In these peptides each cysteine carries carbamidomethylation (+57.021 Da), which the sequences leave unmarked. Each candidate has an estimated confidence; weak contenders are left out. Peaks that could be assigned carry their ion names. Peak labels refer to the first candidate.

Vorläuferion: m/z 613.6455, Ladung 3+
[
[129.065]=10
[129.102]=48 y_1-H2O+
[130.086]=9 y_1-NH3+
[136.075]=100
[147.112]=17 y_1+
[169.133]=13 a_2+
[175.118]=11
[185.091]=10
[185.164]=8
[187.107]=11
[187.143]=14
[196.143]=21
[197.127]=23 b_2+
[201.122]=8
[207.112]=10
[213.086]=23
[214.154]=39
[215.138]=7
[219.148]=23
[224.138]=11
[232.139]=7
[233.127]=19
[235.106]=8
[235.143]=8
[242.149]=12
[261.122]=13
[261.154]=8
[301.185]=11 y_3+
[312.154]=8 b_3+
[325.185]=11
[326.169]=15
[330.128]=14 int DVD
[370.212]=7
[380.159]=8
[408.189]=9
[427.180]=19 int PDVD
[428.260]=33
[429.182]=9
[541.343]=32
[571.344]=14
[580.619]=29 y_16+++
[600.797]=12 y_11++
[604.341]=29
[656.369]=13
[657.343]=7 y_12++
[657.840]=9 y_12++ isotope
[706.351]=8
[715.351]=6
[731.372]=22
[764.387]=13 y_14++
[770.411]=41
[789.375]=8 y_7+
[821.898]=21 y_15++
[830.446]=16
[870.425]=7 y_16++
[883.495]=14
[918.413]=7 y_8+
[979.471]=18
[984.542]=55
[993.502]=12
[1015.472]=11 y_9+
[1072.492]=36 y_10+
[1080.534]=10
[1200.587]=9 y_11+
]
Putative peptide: VPDVDIKGPEMDIEGPK
Probability: 99%
Alternative assignments: none close
Theoretical neutral mass: 1837.9132 Da; Error: +0.8 ppm; Share of listed intensity explained: 30%; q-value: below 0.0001; Protein match: AHNAK nucleoprotein (AHNAK, A0A671VWS5); Position in protein: 3716-3732; Protein's organism: Sparus aurata; Measured neutral mass: 1837.915 Da

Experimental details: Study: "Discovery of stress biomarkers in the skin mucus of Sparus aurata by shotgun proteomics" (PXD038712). Sample origin: Sparus aurata. Sample conditions: material: skin mucus; treatment: hypoxia. Digestion enzyme: trypsin. The mass spectrometer was Q Exactive.